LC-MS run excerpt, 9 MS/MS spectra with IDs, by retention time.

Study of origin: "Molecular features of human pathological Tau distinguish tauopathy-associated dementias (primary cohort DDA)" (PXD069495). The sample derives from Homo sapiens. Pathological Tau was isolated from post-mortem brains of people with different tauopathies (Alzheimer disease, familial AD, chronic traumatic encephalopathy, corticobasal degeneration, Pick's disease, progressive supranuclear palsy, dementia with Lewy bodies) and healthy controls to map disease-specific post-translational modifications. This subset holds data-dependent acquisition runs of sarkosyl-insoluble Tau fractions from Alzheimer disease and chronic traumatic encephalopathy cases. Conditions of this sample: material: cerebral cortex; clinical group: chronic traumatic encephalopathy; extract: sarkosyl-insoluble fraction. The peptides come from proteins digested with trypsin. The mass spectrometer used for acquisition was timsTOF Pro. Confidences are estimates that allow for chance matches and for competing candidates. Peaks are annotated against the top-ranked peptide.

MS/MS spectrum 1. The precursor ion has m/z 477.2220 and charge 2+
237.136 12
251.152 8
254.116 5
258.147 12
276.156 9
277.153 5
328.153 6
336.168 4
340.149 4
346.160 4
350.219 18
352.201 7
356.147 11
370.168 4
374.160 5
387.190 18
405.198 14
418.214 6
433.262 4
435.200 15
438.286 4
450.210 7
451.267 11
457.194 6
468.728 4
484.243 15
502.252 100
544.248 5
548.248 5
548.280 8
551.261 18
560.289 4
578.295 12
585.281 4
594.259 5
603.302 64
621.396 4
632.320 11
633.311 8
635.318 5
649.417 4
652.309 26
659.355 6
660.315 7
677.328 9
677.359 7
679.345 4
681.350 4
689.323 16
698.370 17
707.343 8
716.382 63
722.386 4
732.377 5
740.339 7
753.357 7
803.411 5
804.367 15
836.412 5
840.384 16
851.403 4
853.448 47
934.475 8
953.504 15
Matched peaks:
- y(3) +C(pam)TR, 450.210
- y(4) +T, 551.261
- y(5) +T, 652.309
- y(6) +T, 753.357
- y(7) +S, 840.384
Potential peptides: {"(ac)-ASTTTC(pam)TR": "good"}

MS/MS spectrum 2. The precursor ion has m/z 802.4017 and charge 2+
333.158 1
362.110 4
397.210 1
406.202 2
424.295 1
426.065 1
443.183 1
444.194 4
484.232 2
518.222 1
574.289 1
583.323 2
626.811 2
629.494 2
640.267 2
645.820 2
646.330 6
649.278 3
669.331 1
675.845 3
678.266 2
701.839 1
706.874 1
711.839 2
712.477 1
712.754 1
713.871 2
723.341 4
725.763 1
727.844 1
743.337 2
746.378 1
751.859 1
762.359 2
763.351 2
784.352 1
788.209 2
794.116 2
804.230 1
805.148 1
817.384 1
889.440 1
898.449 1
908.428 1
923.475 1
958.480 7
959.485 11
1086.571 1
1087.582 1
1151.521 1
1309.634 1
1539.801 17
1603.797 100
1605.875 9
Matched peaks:
- y(5), 649.278
- y(6) +L, 762.359
- y(8) +PV, 958.480
- y(9) +K, 1086.571
- y(11)++ +M(ox)G, 645.820
- b(5), 518.222
- b(6) +K, 646.330
- y(12)-NH3++, 701.839
- b(4)-CH4SO, 397.210
- p, 1603.797
- y(9) isotope, 1087.582
Potential peptides: {"IAEM(ox)GKPVLGENC(pam)R": "good"}

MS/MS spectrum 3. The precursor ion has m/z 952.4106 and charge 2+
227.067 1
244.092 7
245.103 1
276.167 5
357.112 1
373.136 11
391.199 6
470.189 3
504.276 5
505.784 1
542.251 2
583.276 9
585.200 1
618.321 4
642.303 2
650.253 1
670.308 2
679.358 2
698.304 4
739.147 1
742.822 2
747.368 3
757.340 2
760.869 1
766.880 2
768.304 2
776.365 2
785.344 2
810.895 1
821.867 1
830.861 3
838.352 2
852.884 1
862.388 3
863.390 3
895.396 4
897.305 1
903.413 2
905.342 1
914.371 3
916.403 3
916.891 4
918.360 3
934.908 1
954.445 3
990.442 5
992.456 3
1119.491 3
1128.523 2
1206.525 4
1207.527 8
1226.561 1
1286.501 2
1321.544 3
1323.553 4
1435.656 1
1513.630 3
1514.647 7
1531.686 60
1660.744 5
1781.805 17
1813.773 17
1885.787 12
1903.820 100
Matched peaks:
- y(2) +TR, 276.167
- y(3) +D, 391.199
- y(4) +I, 504.276
- y(5) +N, 618.321
- y(6) +E, 747.368
- y(7) +D, 862.388
- y(8) +Q, 990.442
- y(9) +E, 1119.491
- y(10) +S, 1206.525
- y(11) +D, 1321.544
- y(13) +PI, 1531.686
- y(14) +E, 1660.744
- y(14)++, 830.861
- y(15)++ +E, 895.396
- b(2) +NE, 244.092
- b(3) +E, 373.136
- b(4) +P, 470.189
- b(5) +I, 583.276
- b(6) +D, 698.304
- b(7) +S, 785.344
- b(8) +E, 914.371
- b(11) +QDE, 1286.501
- b(13) +NI, 1513.630
- y(13)-NH3, 1514.647
- y(13)-H2O++, 757.340
- y(14)-H2O++, 821.867
- b(2)-NH3, 227.067
- b(7)-NH3, 768.304
- a(6), 670.308
- p, 1903.820
- y(7) isotope, 863.390
Potential peptides: {"NEEPIDSEQDENIDTR": "firm"}

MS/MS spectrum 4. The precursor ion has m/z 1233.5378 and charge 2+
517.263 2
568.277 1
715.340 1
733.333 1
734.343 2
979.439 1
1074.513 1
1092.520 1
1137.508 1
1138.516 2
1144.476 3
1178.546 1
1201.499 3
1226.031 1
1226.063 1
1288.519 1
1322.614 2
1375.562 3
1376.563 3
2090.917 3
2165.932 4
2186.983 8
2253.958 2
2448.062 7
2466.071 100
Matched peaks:
- y(10), 1144.476
- y(11) +G, 1201.499
- y(12) +S, 1288.519
- y(13) +S, 1375.562
- b(5), 517.263
- b(7) +SE, 733.333
- b(12), 1178.546
- b(14) +SG, 1322.614
- b(22), 2186.983
- b(23)++ +S, 1137.508
- b(7)-H2O, 715.340
- b(11)-NH3, 1074.513
- p, 2466.071
- y(13) isotope, 1376.563
Potential peptides: {"TLSQSSESGTLSSGPPGHTM(ox)EVSC(pam)": "good"}

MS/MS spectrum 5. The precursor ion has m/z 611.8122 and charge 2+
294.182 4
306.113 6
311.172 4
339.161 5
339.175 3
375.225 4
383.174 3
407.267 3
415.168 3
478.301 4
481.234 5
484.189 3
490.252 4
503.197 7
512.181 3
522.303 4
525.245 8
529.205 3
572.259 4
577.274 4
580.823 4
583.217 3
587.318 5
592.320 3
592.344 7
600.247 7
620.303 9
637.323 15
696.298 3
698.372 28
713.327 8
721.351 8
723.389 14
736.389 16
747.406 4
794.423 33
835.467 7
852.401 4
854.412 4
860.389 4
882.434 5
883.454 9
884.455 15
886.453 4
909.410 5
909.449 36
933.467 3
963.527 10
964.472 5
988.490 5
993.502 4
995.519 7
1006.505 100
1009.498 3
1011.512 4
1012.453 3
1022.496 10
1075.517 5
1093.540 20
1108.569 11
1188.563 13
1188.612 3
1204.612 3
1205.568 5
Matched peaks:
- y(3) +IDK, 375.225
- y(4) +D, 490.252
- y(5) +F, 637.323
- y(6) +V, 736.389
- y(7) +F, 883.454
- y(8) +Q, 1011.512
- y(9) +P, 1108.569
- y(8)-H2O, 993.502
Potential peptides: {"NPQFVFDIDK": "good"}

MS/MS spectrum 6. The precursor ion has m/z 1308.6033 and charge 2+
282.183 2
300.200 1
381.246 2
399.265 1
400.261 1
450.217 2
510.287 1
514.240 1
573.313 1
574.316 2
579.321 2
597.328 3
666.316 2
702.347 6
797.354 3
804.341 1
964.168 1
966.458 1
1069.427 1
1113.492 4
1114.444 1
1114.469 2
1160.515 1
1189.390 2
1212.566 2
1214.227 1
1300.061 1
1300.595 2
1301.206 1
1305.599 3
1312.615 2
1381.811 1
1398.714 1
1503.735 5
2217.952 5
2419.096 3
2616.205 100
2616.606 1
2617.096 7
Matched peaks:
- y(4), 450.217
- y(10), 1113.492
- y(19), 2217.952
- b(4), 399.265
- b(5) +C(pam), 573.313
- b(6) +E, 702.347
- b(11), 1305.599
- b(13) +VV, 1503.735
- b(3)-H2O, 282.183
- b(4)-H2O, 381.246
- p, 2616.205
Potential peptides: {"VTVVC(pam)EPEDYVVVSTEMQSSESK": "good"}

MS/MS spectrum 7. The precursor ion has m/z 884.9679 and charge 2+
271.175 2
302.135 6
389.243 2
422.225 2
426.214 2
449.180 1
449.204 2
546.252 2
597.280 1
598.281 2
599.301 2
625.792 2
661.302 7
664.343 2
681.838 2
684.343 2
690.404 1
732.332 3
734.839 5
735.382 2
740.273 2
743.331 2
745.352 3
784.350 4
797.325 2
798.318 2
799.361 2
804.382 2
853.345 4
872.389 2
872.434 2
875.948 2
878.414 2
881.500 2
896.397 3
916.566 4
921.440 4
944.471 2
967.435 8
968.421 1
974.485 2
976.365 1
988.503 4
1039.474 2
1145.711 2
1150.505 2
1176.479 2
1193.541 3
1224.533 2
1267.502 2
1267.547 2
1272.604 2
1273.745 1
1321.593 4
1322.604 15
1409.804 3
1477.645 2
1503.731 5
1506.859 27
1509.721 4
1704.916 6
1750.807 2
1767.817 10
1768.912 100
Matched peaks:
- y(3) +EIK, 389.243
- y(6) +STL, 690.404
- y(8) +LL, 916.566
- y(12), 1409.804
- y(13) +P, 1506.859
- b(6), 740.273
- b(7) +I, 853.345
- b(13), 1509.721
- b(11)-NH3++, 625.792
- b(12)-H2O++, 681.838
- p-H2O++, 875.948
- p, 1768.912
Potential peptides: {"M(ox)DPHENILLSTLEIK": "firm"}

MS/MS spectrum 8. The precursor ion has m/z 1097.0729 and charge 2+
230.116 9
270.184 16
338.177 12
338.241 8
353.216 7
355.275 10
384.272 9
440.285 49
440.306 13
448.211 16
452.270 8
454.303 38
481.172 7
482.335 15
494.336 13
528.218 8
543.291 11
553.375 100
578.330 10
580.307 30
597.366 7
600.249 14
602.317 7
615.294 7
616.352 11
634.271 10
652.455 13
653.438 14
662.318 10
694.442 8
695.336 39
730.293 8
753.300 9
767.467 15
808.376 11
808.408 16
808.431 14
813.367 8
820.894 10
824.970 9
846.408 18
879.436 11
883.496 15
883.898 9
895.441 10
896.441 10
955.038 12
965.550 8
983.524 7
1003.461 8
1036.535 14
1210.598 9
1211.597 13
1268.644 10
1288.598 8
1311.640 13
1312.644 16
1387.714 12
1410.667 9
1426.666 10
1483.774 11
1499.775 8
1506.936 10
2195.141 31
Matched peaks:
- y(2) +YR, 338.177
- y(4) +EL, 580.307
- y(5) +D, 695.336
- y(6) +L, 808.431
- y(8) +EV, 1036.535
- y(10) +SS, 1210.598
- y(11) +T, 1311.640
- y(12) +D, 1426.666
- y(14)++ +VD, 820.894
- b(3) +AVV, 270.184
- b(5) +AV, 440.285
- b(6) +L, 553.375
- b(8) +VD, 767.467
- b(10) +DT, 983.524
- b(13)-H2O, 1268.644
- y(10) isotope, 1211.597
- y(11) isotope, 1312.644
Potential peptides: {"AVVAVLVDDTSSEVLDELYR": "firm"}

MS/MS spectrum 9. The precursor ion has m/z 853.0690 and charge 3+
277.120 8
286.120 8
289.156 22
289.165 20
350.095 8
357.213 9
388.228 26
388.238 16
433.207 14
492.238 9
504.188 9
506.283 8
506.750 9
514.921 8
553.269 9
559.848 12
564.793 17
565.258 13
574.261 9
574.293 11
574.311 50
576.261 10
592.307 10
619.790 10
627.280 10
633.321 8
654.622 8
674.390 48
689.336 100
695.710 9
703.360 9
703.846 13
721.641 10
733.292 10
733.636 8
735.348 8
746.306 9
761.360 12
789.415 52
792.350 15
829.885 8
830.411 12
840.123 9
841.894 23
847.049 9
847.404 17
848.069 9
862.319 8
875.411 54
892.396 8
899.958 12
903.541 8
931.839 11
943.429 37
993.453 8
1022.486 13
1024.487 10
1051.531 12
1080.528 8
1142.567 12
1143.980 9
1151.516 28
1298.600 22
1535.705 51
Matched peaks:
- y(3) +GGR, 289.165
- y(4) +V, 388.228
- y(5) +W, 574.311
- y(6) +D, 689.336
- y(7) +W, 875.411
- y(8) +F, 1022.486
- y(9) +E, 1151.516
- y(9)++, 576.261
- y(10) +F, 1298.600
- b(3) +VKE, 357.213
- b(6) +FGI, 674.390
- b(7) +D, 789.415
- b(10)++ +PQN, 564.793
- b(12)++ +MF, 703.846
- b(13) +E, 1535.705
- b(14)++ +F, 841.894
- p-NH3+++, 847.404
- EF internal, 277.120
- FGID internal, 433.207
Potential peptides: {"VKEFGIDPQNMFEFWDWVGGR": "firm"}